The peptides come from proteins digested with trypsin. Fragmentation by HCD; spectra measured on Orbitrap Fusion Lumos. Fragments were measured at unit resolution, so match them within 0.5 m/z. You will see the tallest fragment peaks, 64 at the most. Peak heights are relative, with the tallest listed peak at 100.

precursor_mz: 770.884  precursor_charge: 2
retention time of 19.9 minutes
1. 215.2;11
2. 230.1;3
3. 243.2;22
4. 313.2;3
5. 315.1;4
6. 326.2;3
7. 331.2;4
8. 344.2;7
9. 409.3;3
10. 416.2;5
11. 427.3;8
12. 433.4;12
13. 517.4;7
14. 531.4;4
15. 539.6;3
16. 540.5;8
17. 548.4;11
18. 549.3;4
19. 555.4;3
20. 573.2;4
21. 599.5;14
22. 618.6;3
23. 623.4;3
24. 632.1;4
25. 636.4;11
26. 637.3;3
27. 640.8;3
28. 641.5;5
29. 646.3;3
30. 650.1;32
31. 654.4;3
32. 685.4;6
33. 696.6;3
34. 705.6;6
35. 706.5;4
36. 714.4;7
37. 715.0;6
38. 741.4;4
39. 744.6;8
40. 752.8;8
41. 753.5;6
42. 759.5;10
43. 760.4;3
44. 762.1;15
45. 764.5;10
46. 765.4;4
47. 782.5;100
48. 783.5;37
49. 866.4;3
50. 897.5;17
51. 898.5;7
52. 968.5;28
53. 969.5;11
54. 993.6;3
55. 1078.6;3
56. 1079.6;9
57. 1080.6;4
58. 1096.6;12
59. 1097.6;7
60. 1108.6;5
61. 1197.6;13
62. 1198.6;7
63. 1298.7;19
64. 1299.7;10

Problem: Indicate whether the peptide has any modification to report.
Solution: No, there is none to report.

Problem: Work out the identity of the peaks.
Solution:
782.5  y7
783.5  y7 M+1
650.1  y12++
968.5  y9
243.2  b2
1298.7  y12
897.5  y8
762.1  precursor-H2O++
599.5  y11++
1197.6  y11
433.4  y4
1096.6  y10
548.4  y5
215.2  a2
969.5  y9 M+1
764.5  y7-H2O
759.5  b7
1299.7  y12 M+1
1079.6  y10-NH3
427.3  b4-H2O
714.4  y13++
1097.6  y10 M+1
344.2  b3
1198.6  y11 M+1
898.5  y8 M+1
685.4  y6
1108.6  b10
416.2  y4-NH3
531.4  y5-NH3
549.3  y5 M+1
741.4  b7-H2O
326.2  b3-H2O
1078.6  y10-H2O
760.4  b7 M+1
555.4  b5-H2O
993.6  b9

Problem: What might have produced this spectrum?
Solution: IETTQADPHDGTKK
Est. probability: 0.99

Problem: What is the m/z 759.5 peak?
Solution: Assignment for m/z 759.5: b7, i.e. the first 7 residues (IETTQAD), charge 1+.

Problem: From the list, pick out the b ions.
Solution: b2, b3, b7, b9 and b10.

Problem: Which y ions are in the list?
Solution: y4, y5, y6, y7, y8, y9, y10, y11, y12 and y13.

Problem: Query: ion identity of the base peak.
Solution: That peak, m/z 782.5, is y7: the last 7 residues (PHDGTKK), charge 1+.